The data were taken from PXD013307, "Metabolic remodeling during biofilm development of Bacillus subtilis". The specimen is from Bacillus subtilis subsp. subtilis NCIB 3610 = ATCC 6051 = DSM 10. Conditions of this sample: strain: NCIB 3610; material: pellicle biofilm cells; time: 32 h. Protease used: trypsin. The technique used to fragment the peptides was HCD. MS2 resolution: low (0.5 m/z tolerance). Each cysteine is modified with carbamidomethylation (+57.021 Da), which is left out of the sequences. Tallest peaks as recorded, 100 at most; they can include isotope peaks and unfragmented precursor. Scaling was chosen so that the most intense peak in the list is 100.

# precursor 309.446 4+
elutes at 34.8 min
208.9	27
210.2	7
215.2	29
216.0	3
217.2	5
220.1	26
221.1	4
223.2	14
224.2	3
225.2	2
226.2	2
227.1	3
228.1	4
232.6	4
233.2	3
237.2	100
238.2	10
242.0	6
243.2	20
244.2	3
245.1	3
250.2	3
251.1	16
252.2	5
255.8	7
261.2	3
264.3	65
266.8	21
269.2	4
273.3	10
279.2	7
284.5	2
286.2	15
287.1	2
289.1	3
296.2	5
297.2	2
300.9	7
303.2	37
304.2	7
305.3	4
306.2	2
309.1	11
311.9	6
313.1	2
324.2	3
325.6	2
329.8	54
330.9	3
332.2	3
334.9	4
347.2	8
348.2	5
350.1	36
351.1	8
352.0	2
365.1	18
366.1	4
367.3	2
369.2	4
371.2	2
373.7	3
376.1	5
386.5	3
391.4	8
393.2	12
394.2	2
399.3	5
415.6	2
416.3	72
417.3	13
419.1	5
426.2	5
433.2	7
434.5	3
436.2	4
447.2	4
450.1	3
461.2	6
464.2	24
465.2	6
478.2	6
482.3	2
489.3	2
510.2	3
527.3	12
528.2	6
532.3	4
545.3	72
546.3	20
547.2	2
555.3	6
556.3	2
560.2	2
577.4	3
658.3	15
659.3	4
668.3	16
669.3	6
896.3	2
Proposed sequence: VHINILEIKR, 99%
Chemical formula: C56H99N17O14; Theoretical neutral mass: 1233.7557 Da; Cleavages seen: 7 of 9; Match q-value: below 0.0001; From protein: Small ribosomal subunit protein uS3 (rpsC, P21465); Order taken from the database: V1-H2, K9-R10
Explained peaks:
303.2  y2
416.3  y3
545.3  y4
273.3  y4++
658.3  y5
329.8  y5++
220.1  y5+++
237.2  b2
350.1  b3
464.2  b4
286.2  y2-NH3
527.3  y4-H2O
208.9  y3++ or a2
351.1  b3 M+1
417.3  y3 M+1
465.2  b4 M+1
546.3  y4 M+1
659.3  y5 M+1